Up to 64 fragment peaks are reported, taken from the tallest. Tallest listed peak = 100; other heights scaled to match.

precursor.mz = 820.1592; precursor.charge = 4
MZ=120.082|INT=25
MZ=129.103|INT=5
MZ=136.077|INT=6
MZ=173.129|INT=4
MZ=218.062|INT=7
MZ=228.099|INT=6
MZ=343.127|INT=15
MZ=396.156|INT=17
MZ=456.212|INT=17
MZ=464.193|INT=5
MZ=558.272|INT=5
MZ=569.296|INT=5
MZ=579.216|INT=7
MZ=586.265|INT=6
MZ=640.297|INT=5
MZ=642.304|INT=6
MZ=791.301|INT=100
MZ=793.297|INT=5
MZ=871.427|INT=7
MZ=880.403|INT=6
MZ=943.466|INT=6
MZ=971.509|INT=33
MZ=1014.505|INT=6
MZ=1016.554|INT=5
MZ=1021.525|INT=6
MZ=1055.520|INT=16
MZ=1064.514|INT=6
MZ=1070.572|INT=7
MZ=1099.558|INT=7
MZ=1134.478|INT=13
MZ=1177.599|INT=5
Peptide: GC[Carbamidomethyl]TDAVDNGDKLTLGQDINILALHTPC[Carbamidomethyl]HTK (confidence 60%); alternatively other (confidence 40%)
Observed mass: 3276.608 Da
Interpreted peaks: y5 (642.304); y7 (880.403); y9 (1064.514); y10 (1177.599); y18++ (1016.554); b2 (218.062); y1-H2O (129.103)

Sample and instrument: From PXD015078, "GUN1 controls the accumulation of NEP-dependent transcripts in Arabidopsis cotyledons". Species of origin: Arabidopsis thaliana. Sample conditions: strain: Col-0; genotype: wild type; material: seedlings (cotyledons); treatment: lincomycin; time: 6 days after sowing; extract: soluble protein fraction. Digestion: trypsin. Mass spectrometer: Q Exactive.